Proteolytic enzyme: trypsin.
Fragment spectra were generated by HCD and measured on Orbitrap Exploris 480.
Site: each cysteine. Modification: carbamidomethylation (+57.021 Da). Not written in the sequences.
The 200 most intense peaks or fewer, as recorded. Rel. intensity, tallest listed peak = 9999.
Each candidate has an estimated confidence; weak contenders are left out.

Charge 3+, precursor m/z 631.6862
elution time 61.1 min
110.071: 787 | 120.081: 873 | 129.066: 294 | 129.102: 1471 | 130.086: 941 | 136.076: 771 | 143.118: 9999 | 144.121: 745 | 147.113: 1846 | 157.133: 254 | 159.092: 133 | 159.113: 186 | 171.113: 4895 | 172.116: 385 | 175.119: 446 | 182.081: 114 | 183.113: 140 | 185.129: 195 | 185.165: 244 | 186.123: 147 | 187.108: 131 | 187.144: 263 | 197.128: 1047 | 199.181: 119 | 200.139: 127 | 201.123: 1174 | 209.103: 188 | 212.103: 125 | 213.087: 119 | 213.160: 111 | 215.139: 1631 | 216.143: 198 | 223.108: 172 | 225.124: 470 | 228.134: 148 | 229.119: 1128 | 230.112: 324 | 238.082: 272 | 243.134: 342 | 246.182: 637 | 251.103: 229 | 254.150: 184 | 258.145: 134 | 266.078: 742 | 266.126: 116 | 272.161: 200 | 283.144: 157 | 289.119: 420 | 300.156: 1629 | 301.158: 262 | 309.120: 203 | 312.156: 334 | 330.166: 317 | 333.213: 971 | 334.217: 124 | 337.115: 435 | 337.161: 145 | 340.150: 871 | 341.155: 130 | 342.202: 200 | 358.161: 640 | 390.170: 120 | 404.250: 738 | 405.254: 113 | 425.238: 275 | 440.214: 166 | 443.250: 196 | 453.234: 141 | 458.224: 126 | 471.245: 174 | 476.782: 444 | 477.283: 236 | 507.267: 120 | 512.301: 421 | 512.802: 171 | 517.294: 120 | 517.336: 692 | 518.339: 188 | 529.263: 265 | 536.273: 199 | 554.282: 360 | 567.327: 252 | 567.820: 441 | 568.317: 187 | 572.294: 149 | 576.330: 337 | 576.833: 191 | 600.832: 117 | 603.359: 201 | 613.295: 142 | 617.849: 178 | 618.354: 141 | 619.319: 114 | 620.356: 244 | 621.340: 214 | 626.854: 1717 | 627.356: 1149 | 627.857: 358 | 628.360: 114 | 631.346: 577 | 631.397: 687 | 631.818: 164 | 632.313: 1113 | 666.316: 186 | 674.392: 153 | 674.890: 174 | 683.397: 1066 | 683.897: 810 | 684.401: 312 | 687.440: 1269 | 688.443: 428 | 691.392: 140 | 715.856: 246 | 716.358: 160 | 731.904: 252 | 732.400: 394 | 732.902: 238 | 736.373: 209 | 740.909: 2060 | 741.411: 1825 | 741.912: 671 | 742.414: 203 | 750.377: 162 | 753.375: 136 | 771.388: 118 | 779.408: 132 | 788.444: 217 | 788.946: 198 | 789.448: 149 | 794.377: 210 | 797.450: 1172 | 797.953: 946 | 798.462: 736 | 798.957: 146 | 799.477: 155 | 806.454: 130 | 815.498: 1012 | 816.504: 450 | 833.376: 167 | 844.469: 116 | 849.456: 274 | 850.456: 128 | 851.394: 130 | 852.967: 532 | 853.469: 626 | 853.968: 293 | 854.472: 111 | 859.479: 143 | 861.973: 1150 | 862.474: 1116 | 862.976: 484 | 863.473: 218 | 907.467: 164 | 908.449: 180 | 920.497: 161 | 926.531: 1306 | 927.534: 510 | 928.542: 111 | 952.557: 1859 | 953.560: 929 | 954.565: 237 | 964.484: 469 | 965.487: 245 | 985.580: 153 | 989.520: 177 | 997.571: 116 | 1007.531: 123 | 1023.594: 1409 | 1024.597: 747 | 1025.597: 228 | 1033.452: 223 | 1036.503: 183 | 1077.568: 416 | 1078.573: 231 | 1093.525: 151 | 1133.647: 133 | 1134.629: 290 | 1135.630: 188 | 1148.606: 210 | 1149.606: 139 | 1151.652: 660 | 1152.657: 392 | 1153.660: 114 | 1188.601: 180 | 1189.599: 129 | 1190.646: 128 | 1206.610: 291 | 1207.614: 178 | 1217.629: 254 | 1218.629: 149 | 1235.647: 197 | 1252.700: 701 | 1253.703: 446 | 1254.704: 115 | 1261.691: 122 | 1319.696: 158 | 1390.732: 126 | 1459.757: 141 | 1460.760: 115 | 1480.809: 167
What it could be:
#1 AVEIDLTQAHQGILASVK	almost certain
Mods: none | Precursor mass error: +0.0 ppm | Explained intensity: 76% | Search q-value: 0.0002 | Neutral mass: 1892.037 Da | Residues whose order the peaks leave open: A1-V2, G12-I13
Peak labels: 110.071 -> H immonium | 129.102 -> y1-H2O | 130.086 -> y1-NH3 | 143.118 -> a2 | 144.121 -> a2 13C | 147.113 -> y1 | 157.133 -> internal LA-CO | 159.113 -> internal SV-CO | 171.113 -> b2 | 172.116 -> b2 13C | 185.129 -> internal LA | 187.108 -> internal SV | 187.144 -> internal LT-CO | 197.128 -> internal LT-H2O | 201.123 -> internal VE-CO | 209.103 -> internal AH | 212.103 -> internal TQ-H2O | 215.139 -> internal LT | 216.143 -> internal LT 13C | 225.124 -> internal EI-H2O | 229.119 -> internal VE | 230.112 -> internal TQ | 243.134 -> internal EI | 246.182 -> y2 | 258.145 -> internal ASV | 266.126 -> internal HQ | 272.161 -> a3 | 300.156 -> b3 | 301.158 -> b3 13C | 312.156 -> internal DLT-H2O | 330.166 -> internal DLT | 333.213 -> y3 | 334.217 -> y3 13C | 337.161 -> internal QAH | 340.150 -> internal EID-H2O | 341.155 -> internal EID-H2O 13C | 342.202 -> internal VEI | 358.161 -> internal EID | 404.250 -> y4 | 405.254 -> y4 13C | 443.250 -> internal IDLT | 458.224 -> internal DLTQ | 471.245 -> internal EIDL | 476.782 -> y9++ | 477.283 -> y9++ 13C | 512.301 -> y10++ | 512.802 -> y10++ 13C | 517.336 -> y5 | 518.339 -> y5 13C | 567.327 -> y11-H2O++ | 567.820 -> y11-NH3++ | 568.317 -> y11-NH3++ 13C | 576.330 -> y11++ | 576.833 -> y11++ 13C | 617.849 -> y12-H2O++ | 618.354 -> y12-H2O++ 13C | 626.854 -> y12++ | 627.356 -> y12++ 13C | 627.857 -> y12++ 13C2 | 628.360 -> y12++ 13C3 | 674.392 -> y13-H2O++ | 674.890 -> y13-H2O++ 13C | 683.397 -> y13++ | 683.897 -> y13++ 13C | 684.401 -> y13++ 13C2 | 687.440 -> y7 | 688.443 -> y7 13C | 731.904 -> y14-H2O++ | 732.400 -> y14-NH3++ | 732.902 -> y14-NH3++ 13C | 740.909 -> y14++ | 741.411 -> y14++ 13C | 741.912 -> y14++ 13C2 | 742.414 -> y14++ 13C3 | 788.444 -> y15-H2O++ | 788.946 -> y15-H2O++ 13C | 789.448 -> y15-H2O++ 13C2 | 797.450 -> y15++ | 797.953 -> y15++ 13C | 815.498 -> y8 | 816.504 -> y8 13C | 852.967 -> y16-H2O++ | 853.469 -> y16-H2O++ 13C | 853.968 -> y16-H2O++ 13C2 | 854.472 -> y16-H2O++ 13C3 | 861.973 -> y16++ | 862.474 -> y16++ 13C | 862.976 -> y16++ 13C2 | 863.473 -> y16++ 13C3 | 952.557 -> y9 | 953.560 -> y9 13C | 954.565 -> y9 13C2 | 1023.594 -> y10 | 1024.597 -> y10 13C | 1025.597 -> y10 13C2 | 1133.647 -> y11-H2O | 1134.629 -> y11-NH3 | 1135.630 -> y11-NH3 13C | 1151.652 -> y11 | 1152.657 -> y11 13C | 1153.660 -> y11 13C2 | 1188.601 -> b11-H2O | 1189.599 -> b11-H2O 13C | 1206.610 -> b11 | 1207.614 -> b11 13C | 1252.700 -> y12 | 1253.703 -> y12 13C | 1254.704 -> y12 13C2 | 1480.809 -> y14